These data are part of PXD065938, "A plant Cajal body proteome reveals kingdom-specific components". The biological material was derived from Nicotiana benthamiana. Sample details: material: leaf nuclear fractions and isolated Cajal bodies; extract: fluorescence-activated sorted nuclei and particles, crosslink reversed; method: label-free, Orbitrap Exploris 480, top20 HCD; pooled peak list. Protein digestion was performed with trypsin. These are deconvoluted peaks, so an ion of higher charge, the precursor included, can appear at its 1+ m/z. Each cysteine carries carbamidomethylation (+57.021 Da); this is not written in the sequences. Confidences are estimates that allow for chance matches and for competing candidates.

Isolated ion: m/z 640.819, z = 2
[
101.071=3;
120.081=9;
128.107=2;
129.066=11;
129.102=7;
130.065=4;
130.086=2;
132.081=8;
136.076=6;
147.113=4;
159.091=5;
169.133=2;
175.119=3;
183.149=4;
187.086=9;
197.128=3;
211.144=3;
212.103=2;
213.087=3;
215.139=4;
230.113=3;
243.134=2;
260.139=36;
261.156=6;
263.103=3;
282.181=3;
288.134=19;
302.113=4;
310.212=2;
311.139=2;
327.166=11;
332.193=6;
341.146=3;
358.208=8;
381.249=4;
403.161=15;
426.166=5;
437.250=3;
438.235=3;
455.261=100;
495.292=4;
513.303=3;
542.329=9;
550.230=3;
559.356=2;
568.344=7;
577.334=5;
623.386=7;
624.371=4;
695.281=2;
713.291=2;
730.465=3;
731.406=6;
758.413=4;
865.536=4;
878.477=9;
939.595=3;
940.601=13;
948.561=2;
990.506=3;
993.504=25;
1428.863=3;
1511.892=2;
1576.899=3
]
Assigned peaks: immonium F 120.081, y1-H2O 129.102, y1-NH3 130.086, immonium Y 136.076, y1 147.113, immonium W 159.091, internal IP-CO 183.149, internal IP 211.144, internal PN 212.103, a2 260.139, y2 261.156, internal DF 263.103, b2 288.134, internal WD 302.113, internal FY 311.139, y3 358.208, b3 403.161, internal DFY 426.166, y4-H2O 437.250, y4-NH3 438.235, y4 455.261, b4 550.230, y5 568.344, b5-H2O 695.281, b5 713.291, y6 731.406, y7 878.477, y8 993.504
Proposed peptide: TWDFYIPPNK (prob. 0.99)
PTMs: none
Matched intensity: 65%